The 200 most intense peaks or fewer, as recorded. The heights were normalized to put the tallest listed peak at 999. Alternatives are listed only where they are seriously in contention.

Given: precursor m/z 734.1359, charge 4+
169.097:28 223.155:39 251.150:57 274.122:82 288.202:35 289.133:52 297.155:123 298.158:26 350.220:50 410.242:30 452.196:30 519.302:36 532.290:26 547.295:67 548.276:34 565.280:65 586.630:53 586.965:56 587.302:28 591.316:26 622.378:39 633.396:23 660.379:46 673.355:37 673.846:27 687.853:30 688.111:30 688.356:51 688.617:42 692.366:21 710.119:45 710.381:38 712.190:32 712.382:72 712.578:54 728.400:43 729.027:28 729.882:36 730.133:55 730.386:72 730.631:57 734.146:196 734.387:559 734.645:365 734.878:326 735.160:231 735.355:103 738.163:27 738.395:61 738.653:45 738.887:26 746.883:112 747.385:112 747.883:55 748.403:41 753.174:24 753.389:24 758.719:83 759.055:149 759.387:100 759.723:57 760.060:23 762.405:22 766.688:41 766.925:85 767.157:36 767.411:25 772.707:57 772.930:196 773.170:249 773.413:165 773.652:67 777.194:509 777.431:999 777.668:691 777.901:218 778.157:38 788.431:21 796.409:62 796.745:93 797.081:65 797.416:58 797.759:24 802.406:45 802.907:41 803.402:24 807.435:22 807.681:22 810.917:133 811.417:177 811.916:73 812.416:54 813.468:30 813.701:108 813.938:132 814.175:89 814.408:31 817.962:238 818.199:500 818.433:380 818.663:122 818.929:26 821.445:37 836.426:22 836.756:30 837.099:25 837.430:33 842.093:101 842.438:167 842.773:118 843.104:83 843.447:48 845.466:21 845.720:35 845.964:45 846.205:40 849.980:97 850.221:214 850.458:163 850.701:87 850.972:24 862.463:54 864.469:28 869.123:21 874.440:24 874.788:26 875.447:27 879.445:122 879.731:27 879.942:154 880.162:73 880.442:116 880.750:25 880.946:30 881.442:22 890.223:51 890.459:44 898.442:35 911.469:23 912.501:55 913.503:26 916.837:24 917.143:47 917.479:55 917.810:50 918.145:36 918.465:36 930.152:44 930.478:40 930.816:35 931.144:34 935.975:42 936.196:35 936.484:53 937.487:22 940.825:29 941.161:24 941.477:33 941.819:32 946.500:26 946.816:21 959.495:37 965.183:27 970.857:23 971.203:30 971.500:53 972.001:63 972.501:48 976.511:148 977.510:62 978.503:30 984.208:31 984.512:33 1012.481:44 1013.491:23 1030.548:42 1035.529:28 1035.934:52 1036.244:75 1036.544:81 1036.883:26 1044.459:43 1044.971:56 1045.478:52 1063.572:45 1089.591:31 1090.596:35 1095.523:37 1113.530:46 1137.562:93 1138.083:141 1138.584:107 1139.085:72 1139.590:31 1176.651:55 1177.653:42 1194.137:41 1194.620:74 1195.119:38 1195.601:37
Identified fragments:
622.378	y5+
673.355	y11++
746.883	y12++
810.917	y13++
879.445	y14++
586.630	y14+++
935.975	y15++
971.500	y16++
1137.562	y19++
758.719	y19+++
1194.137	y20++
796.409	y20+++
842.093	y21+++
169.097	b2+
297.155	b3+
410.242	b4+
547.295	b5+
660.379	b6+
864.469	b8+
1063.572	b10+
532.290	b10++
1176.651	b11+
1035.529	b18++
984.512	y8-NH3+
802.406	y13-NH3++
712.382	b13-H2O++
519.302	a5+
729.882	precursor-NH3++++
298.158	b3+ 13C
586.965	y14+++ 13C
587.302	y14+++ 13C2
730.133	precursor-NH3++++ 13C
730.386	precursor-NH3++++ 13C2
730.631	precursor-NH3++++ 13C3
747.385	y12++ 13C
747.883	y12++ 13C2
759.055	y19+++ 13C
759.387	y19+++ 13C2
759.723	y19+++ 13C3
796.745	y20+++ 13C
797.081	y20+++ 13C2
797.416	y20+++ 13C3
802.907	y13-NH3++ 13C
803.402	y13-NH3++ 13C2
811.417	y13++ 13C
811.916	y13++ 13C2
812.416	y13++ 13C3
879.942	y14++ 13C
880.442	y14++ 13C2
880.946	y14++ 13C3
936.484	y15++ 13C
972.001	y16++ 13C
972.501	y16++ 13C2
1177.653	b11+ 13C
Likeliest peptide: PAQLHIGFQALHQFC[+57.0215]ALHNQPPRPR (strong, 90%)
Protein: Ubiquitin-like modifier-activating enzyme 1 (Uba1, Q02053)
Organism: Mus musculus
Neutral mass: 2932.514 Da
Order not fixed by the main ion series: P1-A2, G7-F8, C15-H18, N19-Q20, P21-R25

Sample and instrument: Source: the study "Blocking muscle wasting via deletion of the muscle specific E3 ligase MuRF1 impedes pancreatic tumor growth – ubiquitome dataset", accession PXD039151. Source species: Mus musculus. The peptides come from proteins digested with trypsin. Setup: Orbitrap Fusion Lumos, HCD.